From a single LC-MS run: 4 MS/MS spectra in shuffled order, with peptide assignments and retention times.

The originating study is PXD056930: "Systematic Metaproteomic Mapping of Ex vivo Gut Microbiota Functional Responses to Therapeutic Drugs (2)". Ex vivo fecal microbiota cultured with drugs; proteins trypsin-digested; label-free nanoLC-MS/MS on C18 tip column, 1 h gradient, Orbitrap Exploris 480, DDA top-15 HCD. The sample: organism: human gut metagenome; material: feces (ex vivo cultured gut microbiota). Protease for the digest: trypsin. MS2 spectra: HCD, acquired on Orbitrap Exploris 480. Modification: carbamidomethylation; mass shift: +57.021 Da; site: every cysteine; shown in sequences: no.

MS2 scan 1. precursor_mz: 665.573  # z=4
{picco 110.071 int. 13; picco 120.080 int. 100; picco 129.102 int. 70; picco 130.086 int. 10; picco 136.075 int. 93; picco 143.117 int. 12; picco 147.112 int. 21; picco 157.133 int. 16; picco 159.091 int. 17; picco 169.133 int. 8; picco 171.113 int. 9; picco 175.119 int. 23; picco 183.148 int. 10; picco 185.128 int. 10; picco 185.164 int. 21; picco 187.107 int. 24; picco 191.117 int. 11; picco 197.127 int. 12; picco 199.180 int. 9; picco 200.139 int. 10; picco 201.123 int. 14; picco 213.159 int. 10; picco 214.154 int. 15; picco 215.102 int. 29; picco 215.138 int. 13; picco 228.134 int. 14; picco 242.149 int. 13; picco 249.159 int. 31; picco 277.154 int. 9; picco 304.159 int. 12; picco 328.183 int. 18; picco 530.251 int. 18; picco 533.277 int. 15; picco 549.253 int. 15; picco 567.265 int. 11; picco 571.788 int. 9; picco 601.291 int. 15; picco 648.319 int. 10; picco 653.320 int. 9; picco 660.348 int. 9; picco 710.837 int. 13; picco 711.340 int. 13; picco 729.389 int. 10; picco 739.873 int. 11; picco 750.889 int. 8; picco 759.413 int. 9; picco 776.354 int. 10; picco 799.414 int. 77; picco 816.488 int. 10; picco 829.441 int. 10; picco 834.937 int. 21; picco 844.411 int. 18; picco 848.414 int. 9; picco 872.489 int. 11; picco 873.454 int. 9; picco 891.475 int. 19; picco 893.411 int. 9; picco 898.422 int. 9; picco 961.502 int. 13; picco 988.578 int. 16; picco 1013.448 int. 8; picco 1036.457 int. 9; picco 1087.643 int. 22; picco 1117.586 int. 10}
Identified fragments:
ion	m/z
y(1) +R	175.12
y(2) +E	304.16
y(4) +PE	530.25
y(5) +A	601.29
y(6) +K	729.39
y(7) +D	844.41
y(10)++ +ANI	571.79
y(11)++ +Y	653.32
y(12)++ +D	710.84
y(13)++ +M	776.35
b(2) +YL	277.15
b(9)	961.50
a(2)	249.16
F immonium	120.08
Y immonium	136.08
y(12)++ iso1	711.34
Possible sequences:
1) YLALKGDAEFMDYANIDKAPEER: 99%
Elution time: 40.7 minutes

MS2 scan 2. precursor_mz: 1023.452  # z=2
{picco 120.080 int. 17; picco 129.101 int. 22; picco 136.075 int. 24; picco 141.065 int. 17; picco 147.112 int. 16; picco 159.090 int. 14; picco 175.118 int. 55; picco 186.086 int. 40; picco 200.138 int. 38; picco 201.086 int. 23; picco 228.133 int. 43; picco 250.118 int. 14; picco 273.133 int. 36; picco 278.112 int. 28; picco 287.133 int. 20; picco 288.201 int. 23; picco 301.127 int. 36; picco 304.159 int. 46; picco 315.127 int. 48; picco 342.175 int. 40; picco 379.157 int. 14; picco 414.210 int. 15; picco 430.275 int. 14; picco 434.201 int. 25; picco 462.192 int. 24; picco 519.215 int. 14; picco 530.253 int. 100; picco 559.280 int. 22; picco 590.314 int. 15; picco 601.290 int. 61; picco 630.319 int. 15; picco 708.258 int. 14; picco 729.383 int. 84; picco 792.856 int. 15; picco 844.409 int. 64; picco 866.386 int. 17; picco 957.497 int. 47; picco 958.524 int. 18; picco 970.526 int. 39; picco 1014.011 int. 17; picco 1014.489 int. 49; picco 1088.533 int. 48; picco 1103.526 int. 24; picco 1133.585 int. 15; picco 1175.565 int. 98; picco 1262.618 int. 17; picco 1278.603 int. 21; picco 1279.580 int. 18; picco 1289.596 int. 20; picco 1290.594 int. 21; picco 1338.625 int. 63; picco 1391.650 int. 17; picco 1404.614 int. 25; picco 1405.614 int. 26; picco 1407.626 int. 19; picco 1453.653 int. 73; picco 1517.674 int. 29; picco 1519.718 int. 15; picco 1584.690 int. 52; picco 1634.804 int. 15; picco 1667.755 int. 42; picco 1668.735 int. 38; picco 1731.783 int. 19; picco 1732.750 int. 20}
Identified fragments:
ion	m/z
y(1) +R	175.12
y(2) +E	304.16
y(4) +PE	530.25
y(5) +A	601.29
y(6) +K	729.38
y(7) +D	844.41
y(8) +I	957.50
y(9) +M	1088.53
y(10) +S	1175.57
y(11) +Y	1338.63
y(12) +D	1453.65
y(13) +M	1584.69
y(13)++	792.86
y(14)++ +F	866.39
b(3) +GGA	186.09
b(4) +E	315.13
b(5) +F	462.19
b(7) +MD	708.26
y(2)-NH3	287.13
a(5)	434.20
int KA	200.14
int AE	201.09
F immonium	120.08
Y immonium	136.08
Possible sequences:
1) GGAEFMDYSMIDKAPEER: 99%
Likely also present: NINWLDGEGNDQVQESVK (2+), giving y(1) 147.11, b(2) 228.13, b(3) 342.18, y(5) 590.31, y(10) 1103.53, y(12) 1289.60, y(13) 1404.61
Elution time: 36.6 minutes

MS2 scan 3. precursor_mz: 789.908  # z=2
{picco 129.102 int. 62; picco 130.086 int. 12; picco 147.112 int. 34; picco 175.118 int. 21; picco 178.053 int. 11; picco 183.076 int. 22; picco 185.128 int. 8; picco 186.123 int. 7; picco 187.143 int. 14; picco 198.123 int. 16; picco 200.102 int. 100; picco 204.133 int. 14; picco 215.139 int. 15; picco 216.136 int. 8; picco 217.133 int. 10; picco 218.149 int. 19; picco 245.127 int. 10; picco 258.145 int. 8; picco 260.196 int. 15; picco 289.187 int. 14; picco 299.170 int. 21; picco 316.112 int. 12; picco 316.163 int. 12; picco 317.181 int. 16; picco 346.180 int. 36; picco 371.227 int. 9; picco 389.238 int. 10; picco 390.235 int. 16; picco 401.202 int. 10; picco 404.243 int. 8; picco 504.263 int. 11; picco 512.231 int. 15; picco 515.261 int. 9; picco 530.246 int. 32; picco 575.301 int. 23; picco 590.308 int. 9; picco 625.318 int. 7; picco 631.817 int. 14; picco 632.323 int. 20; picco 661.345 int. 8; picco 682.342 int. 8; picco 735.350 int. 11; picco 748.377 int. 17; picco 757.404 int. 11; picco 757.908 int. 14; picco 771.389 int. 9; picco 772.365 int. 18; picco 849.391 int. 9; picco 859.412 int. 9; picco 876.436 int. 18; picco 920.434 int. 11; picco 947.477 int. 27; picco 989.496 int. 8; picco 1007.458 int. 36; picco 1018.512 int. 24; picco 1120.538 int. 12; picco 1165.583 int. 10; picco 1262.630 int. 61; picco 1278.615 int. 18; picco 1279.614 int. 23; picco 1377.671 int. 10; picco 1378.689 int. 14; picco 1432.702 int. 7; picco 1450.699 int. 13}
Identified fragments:
ion	m/z
y(1) +K	147.11
y(2) +A	218.15
y(3) +A	289.19
y(4) +T	390.24
y(6) +AE	590.31
y(7) +A	661.35
y(8) +S	748.38
y(9) +Q	876.44
y(10) +A	947.48
y(11) +A	1018.51
y(12) +F	1165.58
y(13) +P	1262.63
y(13)++	631.82
y(14)++ +T	682.34
y(15) +S	1450.70
b(2) +KS	216.14
b(3) +T	317.18
b(10)	989.50
b(15)	1432.70
y(1)-H2O	129.10
y(1)-NH3	130.09
y(9)-NH3	859.41
b(2)-H2O	198.12
b(3)-H2O	299.17
int PFA	316.16
int PFAAQ	515.26
y(13)++ iso1	632.32
Possible sequences:
1) KSTPFAAQSAAETAAK: 99%
Elution time: 18.4 minutes

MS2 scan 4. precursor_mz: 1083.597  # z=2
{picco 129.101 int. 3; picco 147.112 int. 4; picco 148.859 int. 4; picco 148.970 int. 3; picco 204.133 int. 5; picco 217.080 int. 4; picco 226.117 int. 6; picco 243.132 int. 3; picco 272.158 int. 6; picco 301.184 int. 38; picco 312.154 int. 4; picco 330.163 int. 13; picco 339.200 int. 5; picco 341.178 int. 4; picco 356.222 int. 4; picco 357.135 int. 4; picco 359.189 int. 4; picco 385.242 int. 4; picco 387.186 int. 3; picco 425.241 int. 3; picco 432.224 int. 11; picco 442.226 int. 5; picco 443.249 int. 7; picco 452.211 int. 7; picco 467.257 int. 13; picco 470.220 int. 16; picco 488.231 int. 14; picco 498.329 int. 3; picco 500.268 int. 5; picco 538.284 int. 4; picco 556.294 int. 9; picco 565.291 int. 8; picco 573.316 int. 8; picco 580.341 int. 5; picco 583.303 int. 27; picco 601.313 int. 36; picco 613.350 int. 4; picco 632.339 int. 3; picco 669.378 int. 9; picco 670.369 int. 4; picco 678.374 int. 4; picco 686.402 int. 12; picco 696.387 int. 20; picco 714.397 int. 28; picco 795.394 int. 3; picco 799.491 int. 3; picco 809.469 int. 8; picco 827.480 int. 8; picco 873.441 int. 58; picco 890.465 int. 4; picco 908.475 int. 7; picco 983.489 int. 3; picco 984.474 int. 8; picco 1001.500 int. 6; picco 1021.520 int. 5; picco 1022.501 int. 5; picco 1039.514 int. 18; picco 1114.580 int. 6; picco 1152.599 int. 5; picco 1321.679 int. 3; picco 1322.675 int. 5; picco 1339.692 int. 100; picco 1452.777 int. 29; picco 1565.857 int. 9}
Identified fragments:
ion	m/z
y(1) +K	147.11
y(2) +G	204.13
y(3) +P	301.18
y(4) +M	432.22
y(6) +SI	632.34
y(9) +PGS	873.44
y(10) +Q	1001.50
y(11) +L	1114.58
y(13) +PQ	1339.69
y(14) +L	1452.78
y(15) +I	1565.86
b(3) +TGL	272.16
b(4) +S	359.19
b(5) +E	488.23
b(6) +L	601.31
b(7) +I	714.40
b(8) +L	827.48
y(1)-H2O	129.10
y(10)-H2O	983.49
y(10)-NH3	984.47
y(13)-H2O	1321.68
y(13)-NH3	1322.68
b(4)-H2O	341.18
b(5)-H2O	470.22
b(6)-H2O	583.30
b(7)-H2O	696.39
b(8)-H2O	809.47
a(6)	573.32
a(7)	686.40
a(8)	799.49
int SE	217.08
int PQ	226.12
int EL	243.13
int LSE-H2O	312.15
int LSE	330.16
int LPQ	339.20
int GLSE	387.19
int PGSSI	442.23
int LSEL	443.25
int PQLQ	467.26
Possible sequences:
1) TGLSELILPQLQPGSSIMPGK: 99%
Elution time: 52.7 minutes